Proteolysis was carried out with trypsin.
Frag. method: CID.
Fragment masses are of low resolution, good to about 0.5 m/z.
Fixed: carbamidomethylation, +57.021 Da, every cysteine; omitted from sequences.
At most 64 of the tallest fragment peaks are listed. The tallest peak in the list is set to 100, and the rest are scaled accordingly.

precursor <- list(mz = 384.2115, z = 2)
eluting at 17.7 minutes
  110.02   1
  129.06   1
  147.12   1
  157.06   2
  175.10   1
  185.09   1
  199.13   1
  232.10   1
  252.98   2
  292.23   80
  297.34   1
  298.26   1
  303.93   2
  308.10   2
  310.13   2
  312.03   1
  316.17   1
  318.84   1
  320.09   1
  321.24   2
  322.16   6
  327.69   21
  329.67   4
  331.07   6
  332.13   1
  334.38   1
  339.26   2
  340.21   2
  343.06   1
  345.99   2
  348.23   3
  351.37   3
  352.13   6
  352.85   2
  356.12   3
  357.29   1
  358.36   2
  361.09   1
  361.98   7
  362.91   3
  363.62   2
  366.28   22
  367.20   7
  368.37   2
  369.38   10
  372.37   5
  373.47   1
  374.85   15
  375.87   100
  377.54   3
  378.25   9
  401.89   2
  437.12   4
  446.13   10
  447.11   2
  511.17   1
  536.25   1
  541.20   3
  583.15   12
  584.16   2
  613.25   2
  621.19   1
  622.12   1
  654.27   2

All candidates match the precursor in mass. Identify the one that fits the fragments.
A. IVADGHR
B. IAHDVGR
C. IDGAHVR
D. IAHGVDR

B fits best.

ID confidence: almost certain
Peak identities: {"y5²⁺": 292.23, "y6²⁺": 327.69, "precursor-H2O²⁺": 374.85, "y5": 583.15, "y4": 446.13, "y3": 331.07, "b3": 322.16, "b4": 437.12, "y6": 654.27, "y5+i": 584.16, "y4+i": 447.11}